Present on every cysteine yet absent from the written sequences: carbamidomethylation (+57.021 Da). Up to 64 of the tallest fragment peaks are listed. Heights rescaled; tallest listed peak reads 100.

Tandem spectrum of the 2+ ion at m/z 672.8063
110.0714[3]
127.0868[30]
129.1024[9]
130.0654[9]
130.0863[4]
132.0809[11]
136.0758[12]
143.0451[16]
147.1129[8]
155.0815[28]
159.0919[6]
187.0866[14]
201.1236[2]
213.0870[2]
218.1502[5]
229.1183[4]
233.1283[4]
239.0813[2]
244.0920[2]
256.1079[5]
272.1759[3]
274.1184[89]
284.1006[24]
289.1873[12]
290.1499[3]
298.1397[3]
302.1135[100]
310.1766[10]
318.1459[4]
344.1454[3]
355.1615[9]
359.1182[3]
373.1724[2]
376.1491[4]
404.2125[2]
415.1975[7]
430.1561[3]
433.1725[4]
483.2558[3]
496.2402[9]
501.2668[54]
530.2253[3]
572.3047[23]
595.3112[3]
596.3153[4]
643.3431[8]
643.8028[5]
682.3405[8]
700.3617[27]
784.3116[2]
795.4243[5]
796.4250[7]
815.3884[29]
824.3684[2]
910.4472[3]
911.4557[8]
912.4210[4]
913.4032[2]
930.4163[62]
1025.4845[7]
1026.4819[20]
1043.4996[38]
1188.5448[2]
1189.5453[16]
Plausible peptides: {"DWLDDGAAPDAAK": "almost certain, 99%"}
PTMs: none
Calculated monoisotopic mass: 1343.5994 Da
Error: -1.0 ppm
Matched intensity: 69%
Backbone bonds with an ion: 11 of 12
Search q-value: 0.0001
From protein: Cellulose-binding protein (EHO51_10005, A0A3G8M8A8)
Position in protein: 58-70
Precursor neutral mass: 1343.598 Da
Assigned peaks: 129.1024 y1-H2O, 130.0863 y1-NH3, 147.1129 y1, 159.0919 immonium W, 201.1236 y2-NH3, 213.0870 int PD, 218.1502 y2, 229.1183 int LD, 244.0920 int DGA, 274.1184 a2, 284.1006 b2-H2O, 289.1873 y3, 302.1135 b2, 344.1454 int LDD, 355.1615 int AAPD, 359.1182 int DDGA, 404.2125 y4, 415.1975 b3, 483.2558 y5-H2O, 501.2668 y5, 530.2253 b4, 572.3047 y6, 643.3431 y7, 700.3617 y8, 815.3884 y9, 930.4163 y10, 1025.4845 y11-H2O, 1026.4819 y11-NH3, 1043.4996 y11
Probable co-eluting peptide: GPYDDLSVGEYK, 2+, precursor 671.81. Ions: 155.0815 b2, 310.1766 y2, 318.1459 b3, 433.1725 b4, 496.2402 y4, 595.3112 y5, 682.3405 y6, 795.4243 y7, 910.4472 y8, 1188.5448 y10

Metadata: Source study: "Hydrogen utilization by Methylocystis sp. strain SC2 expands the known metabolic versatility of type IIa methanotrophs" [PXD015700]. The analysed material came from Methylocystis hydrogenophila. Experimental condition: strain: SC2; material: cells. The protease used was trypsin. Instrument for these spectra: Q Exactive.